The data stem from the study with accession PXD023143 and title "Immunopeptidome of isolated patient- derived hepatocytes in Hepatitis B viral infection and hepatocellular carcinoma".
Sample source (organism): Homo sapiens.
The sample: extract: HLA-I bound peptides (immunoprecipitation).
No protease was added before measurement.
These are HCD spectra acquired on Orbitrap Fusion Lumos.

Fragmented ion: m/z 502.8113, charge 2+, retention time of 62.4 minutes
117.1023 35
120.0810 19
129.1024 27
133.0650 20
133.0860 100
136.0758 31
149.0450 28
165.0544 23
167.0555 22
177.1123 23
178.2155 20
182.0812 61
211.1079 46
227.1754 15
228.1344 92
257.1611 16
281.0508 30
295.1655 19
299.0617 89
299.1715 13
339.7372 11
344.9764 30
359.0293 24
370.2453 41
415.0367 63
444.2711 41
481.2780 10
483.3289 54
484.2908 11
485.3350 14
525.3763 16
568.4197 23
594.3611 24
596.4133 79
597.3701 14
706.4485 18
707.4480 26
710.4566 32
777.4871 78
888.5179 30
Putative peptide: VQAGKILLY 99%
Elemental formula: C48H81N11O12
Theoretical neutral mass: 1003.6066 Da
Mass error: +1.4 ppm
Explained intensity: 37%
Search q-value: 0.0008
Organism: Homo sapiens
Neutral mass: 1003.608 Da
Order not fixed by the main ion series: V1-Q2, G4-K5
Fragment matches: 136.0758 [Imm-Y]; 182.0812 [y1]; 211.1079 [b2-NH3]; 228.1344 [b2]; 257.1611 [int AGK]; 295.1655 [y2]; 299.1715 [b3]; 370.2453 [int AGKI]; 484.2908 [b5]; 597.3701 [b6]; 706.4485 [y6]; 710.4566 [b7]; 777.4871 [y7]; 888.5179 [y8-NH3]